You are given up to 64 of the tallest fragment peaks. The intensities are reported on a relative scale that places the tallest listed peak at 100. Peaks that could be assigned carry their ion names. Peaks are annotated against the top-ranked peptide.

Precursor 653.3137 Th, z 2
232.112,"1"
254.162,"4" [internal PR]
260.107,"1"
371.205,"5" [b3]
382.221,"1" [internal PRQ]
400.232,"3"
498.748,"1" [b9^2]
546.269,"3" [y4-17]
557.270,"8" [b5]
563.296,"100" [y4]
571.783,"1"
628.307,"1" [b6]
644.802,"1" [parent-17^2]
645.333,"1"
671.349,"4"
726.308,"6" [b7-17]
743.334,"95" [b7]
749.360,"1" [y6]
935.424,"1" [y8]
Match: RVDADADPRQY (99%)
PTMs: none
Share of listed intensity explained: 95%
Bonds covered: 5 of 10
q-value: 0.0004
Protein: Monocyte differentiation antigen CD14 (CD14, P08571)
Residues: 72-82
Taxon: Homo sapiens
Neutral mass: 1304.613 Da
Termini: one end was not made by the enzyme
Order not shown by the fragments: R1-D3, A4-D5, P8-R9, Q10-Y11

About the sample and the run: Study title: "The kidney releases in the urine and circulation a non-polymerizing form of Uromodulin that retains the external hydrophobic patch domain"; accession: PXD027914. This sample is of Homo sapiens origin. Recorded for this sample: method: Orbitrap Fusion Lumos, chymotrypsin digest, EThcD. enzyme=chymotrypsin. MS/MS fragmentation: HCD.